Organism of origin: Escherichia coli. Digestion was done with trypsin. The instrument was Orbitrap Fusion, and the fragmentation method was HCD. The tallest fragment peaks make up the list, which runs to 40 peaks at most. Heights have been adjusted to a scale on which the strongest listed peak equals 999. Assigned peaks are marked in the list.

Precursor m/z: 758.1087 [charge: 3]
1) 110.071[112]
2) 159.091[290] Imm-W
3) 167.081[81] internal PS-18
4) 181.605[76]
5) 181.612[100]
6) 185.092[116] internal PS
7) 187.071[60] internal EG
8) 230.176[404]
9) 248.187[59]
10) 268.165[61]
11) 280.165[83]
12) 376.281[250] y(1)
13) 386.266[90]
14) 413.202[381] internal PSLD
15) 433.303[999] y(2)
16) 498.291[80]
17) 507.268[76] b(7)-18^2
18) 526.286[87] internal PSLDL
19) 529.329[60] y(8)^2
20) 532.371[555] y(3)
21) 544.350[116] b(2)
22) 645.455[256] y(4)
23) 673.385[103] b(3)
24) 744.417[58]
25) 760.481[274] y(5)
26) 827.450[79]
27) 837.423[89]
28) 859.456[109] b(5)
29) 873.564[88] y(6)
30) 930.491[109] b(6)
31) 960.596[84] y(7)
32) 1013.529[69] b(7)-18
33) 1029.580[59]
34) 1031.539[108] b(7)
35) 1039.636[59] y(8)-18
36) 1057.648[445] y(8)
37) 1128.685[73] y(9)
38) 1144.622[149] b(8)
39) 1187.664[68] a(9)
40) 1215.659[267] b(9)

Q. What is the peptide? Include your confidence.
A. WK[TMT6plex]EGEATLAPSLDLVGK[TMT6plex]
Confidence: confident

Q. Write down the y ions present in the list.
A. y1, y2, y3, y4, y5, y6, y7, y8 and y9.

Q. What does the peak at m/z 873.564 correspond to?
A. You are looking at y(6) at m/z 873.564, which corresponds to the last 6 residues (LDLVGK), charge 1+.

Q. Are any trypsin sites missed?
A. 1 missed, following K2.